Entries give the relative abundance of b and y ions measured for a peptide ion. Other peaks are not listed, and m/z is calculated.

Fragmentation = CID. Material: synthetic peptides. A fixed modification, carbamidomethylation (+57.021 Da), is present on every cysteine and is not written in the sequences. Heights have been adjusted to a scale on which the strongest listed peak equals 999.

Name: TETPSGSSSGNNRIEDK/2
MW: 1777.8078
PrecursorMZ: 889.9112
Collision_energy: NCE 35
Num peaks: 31
262.14 19 y2
332.15 26 b3
391.18 17 y3
429.20 2 b4
473.24 8 y8^2
504.27 29 y4
516.76 7 y9^2
560.27 3 y10^2
573.25 7 b6
603.79 9 y11^2
638.28 7 b13^2
660.28 91 b7
660.37 91 y5
675.82 68 y13^2
724.34 999 y14^2
816.86 166 b16^2
834.35 5 b9
945.47 55 y8
1005.41 7 b11
1032.51 58 y9
1119.45 80 b12
1119.54 80 y10
1206.57 43 y11
1263.59 74 y12
1275.56 36 b13
1350.62 37 y13
1388.64 57 b14
1447.68 111 y14
1517.68 123 b15
1548.72 9 y15
1632.71 78 b16

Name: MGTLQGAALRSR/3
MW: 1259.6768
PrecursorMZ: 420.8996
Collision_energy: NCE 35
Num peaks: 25
175.12 3 y1
189.07 32 b2
209.63 1 y3^2
262.15 21 y2
266.17 3 y4^2
290.12 110 b3
301.69 13 y5^2
337.21 4 y6^2
365.72 146 y7^2
403.20 28 b4
418.25 1 y3
429.75 192 y8^2
486.29 231 y9^2
500.27 5 b10^2
531.26 12 b5
531.34 12 y4
536.81 320 y10^2
543.79 1 b11^2
565.33 999 y11^2
588.28 1 b6
659.32 1 b7
673.41 1 y6
730.36 1 b8
730.43 1 y7
843.44 1 b9

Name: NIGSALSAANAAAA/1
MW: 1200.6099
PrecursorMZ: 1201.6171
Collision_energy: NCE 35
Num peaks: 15
443.22 4 b5
556.31 25 b6
559.28 9 y7
643.34 14 b7
646.32 44 y8
714.38 57 b8
759.40 24 y9
785.42 58 b9
830.44 16 y10
899.46 91 b10
970.50 505 b11
974.49 33 y12
1041.53 658 b12
1087.57 52 y13
1112.57 999 b13

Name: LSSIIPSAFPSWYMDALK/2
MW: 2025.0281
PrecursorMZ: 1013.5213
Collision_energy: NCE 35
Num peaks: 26
331.23 2 y3
401.24 56 b4
446.26 2 y4
514.32 125 b5
577.30 3 y5
611.38 5 b6
629.30 1 y10^2
698.41 3 b7
740.36 17 y6
756.86 139 y13^2
769.45 55 b8
813.41 116 y14^2
869.95 4 y15^2
913.46 24 y16^2
916.51 83 b9
926.44 11 y7
956.98 8 y17^2
1100.60 4 b11
1110.53 209 y9
1257.60 168 y10
1286.68 14 b12
1328.63 48 y11
1415.67 24 y12
1512.72 999 y13
1625.80 46 y14
1879.93 5 b17

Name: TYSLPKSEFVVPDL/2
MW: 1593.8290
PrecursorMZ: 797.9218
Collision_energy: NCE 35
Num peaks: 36
247.13 11 y2
265.12 6 b2
344.18 646 y3
352.15 4 b3
389.21 1 b7^2
443.25 132 y4
453.73 1 b8^2
465.23 8 b4
517.28 1 y9^2
527.27 2 b9^2
542.32 6 y5
562.29 8 b5
565.81 3 y10^2
576.80 22 b10^2
622.35 4 y11^2
626.33 29 b11^2
665.87 6 y12^2
674.86 17 b12^2
689.39 14 y6
690.38 9 b6
732.37 26 b13^2
747.40 1 y13^2
777.41 7 b7
818.43 2 y7
905.46 4 y8
906.46 14 b8
1033.56 2 y9
1053.53 23 b9
1130.61 73 y10
1152.59 185 b10
1243.69 5 y11
1251.66 999 b11
1330.73 14 y12
1348.71 1 b12
1463.74 1 b13
1493.79 1 y13

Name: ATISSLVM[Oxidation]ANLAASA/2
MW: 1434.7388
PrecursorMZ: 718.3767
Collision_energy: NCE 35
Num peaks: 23
248.12 10 y3
286.18 35 b3
319.16 7 y4
373.21 15 b4
432.25 38 y5
460.24 24 b5
546.29 98 y6
573.32 70 b6
617.33 999 y7
672.39 177 b7
764.36 124 y8
819.43 76 b8
863.43 118 y9
890.47 258 b9
976.51 89 y10
1004.51 184 b10
1063.55 41 y11
1117.59 46 b11
1150.58 41 y12
1188.63 70 b12
1259.67 102 b13
1263.66 7 y13
1346.70 7 b14

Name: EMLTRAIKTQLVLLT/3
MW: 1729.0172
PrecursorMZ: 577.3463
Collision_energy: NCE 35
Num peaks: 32
233.15 52 y2
261.09 10 b2
316.17 8 b5^2
346.23 26 y3
351.68 2 b6^2
374.17 2 b3
408.23 2 b7^2
445.30 7 y4
458.30 6 y8^2
472.27 11 b8^2
514.84 5 y9^2
522.80 15 b9^2
550.36 27 y10^2
558.39 7 y5
586.83 5 b10^2
631.32 4 b5
643.37 24 b11^2
678.93 9 y12^2
686.44 3 y6
692.90 211 b12^2
702.36 4 b6
735.47 43 y13^2
749.44 769 b13^2
787.49 3 y7
805.99 999 b14^2
815.44 98 b7
915.59 2 y8
943.54 8 b8
1028.67 1 y9
1044.59 1 b9
1172.65 1 b10
1285.73 1 b11

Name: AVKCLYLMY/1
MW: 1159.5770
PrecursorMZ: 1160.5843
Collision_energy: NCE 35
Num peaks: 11
426.21 1 y3
459.24 51 b4
572.32 74 b5
589.27 5 y4
702.35 3 y5
735.39 169 b6
848.47 432 b7
862.38 19 y6
979.51 999 b8
990.48 109 y7
1089.55 3 y8

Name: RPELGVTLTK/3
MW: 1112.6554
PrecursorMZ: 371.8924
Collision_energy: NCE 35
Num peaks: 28
147.11 205 y1
181.13 13 y3^2
192.11 9 b3^2
231.65 313 y4^2
248.16 193 y2
248.65 193 b4^2
254.16 438 b2
277.16 273 b5^2
281.18 158 y5^2
309.69 333 y6^2
326.69 757 b6^2
361.24 229 y3
366.24 12 y7^2
377.22 137 b7^2
383.20 415 b3
430.76 297 y8^2
433.76 132 b8^2
462.29 999 y4
479.28 32 y9^2
484.28 135 b9^2
496.29 307 b4
553.31 336 b5
561.36 145 y5
618.38 288 y6
652.38 182 b6
731.47 5 y7
753.43 14 b7
866.51 1 b8

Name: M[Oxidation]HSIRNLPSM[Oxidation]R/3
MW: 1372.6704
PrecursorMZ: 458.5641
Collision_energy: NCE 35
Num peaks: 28
143.05 9 b2^2
175.12 19 y1
205.10 8 y3^2
243.11 5 b4^2
253.62 94 y4^2
285.10 324 b2
310.17 16 y5^2
321.16 51 b5^2
322.15 37 y2
367.19 2 y6^2
372.13 85 b3
378.18 238 b6^2
409.19 90 y3
434.73 902 b7^2
445.24 97 y7^2
483.25 19 b8^2
485.22 12 b4
501.78 326 y8^2
506.24 716 y4
526.77 16 b9^2
545.30 999 y9^2
600.29 64 b10^2
613.82 322 y10^2
619.32 48 y5
641.32 11 b5
733.37 51 y6
755.36 20 b6
868.45 34 b7

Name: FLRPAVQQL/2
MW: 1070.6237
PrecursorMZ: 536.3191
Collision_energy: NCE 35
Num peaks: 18
260.16 146 y2
261.16 41 b2
342.71 5 b6^2
388.22 106 y3
406.24 7 y7^2
406.74 161 b7^2
417.26 441 b3
470.77 999 b8^2
487.29 44 y4
514.31 21 b4
558.32 1 y5
585.35 58 b5
655.38 368 y6
684.42 352 b6
811.48 71 y7
812.48 465 b7
924.56 10 y8
940.54 61 b8

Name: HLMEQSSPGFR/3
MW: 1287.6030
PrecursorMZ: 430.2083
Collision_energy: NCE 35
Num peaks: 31
126.08 1 b2^2
161.60 1 y2^2
175.12 29 y1
190.11 1 y3^2
238.63 298 y4^2
251.15 15 b2
256.12 9 b4^2
282.15 99 y5^2
320.15 114 b5^2
322.19 9 y2
325.67 42 y6^2
363.67 165 b6^2
379.21 65 y3
382.19 26 b3
389.70 103 y7^2
407.18 263 b7^2
454.22 8 y8^2
455.71 8 b8^2
476.26 999 y4
484.22 40 b9^2
511.23 58 b4
557.75 10 b10^2
563.29 127 y5
576.28 5 y10^2
639.29 68 b5
650.33 102 y6
726.32 61 b6
778.38 7 y7
813.36 86 b7
907.43 1 y8
910.41 1 b8

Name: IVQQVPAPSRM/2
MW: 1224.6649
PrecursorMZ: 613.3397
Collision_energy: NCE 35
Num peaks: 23
213.16 18 b2
281.14 60 y5^2
306.16 18 y2
341.22 45 b3
379.20 5 y7^2
393.19 108 y3
443.23 18 y8^2
469.28 62 b4
490.24 125 y4
507.26 148 y9^2
556.80 97 y10^2
561.28 38 y5
568.35 649 b5
658.33 999 y6
665.40 23 b6
736.44 70 b7
757.40 75 y7
833.49 71 b8
885.46 47 y8
920.52 11 b9
1013.52 17 y9
1076.62 2 b10
1112.59 2 y10

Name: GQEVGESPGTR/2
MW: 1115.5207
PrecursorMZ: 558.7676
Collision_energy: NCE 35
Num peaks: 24
175.12 8 y1
186.09 149 b2
259.14 1 y5^2
276.17 5 y2
315.13 244 b3
323.66 1 y6^2
333.19 14 y3
352.17 5 y7^2
401.71 1 y8^2
414.20 289 b4
430.24 382 y4
466.23 87 y9^2
471.22 63 b5
517.27 426 y5
530.26 8 y10^2
600.26 166 b6
646.32 153 y6
687.29 198 b7
703.34 999 y7
784.35 18 b8
802.41 417 y8
841.37 5 b9
931.45 297 y9
942.42 18 b10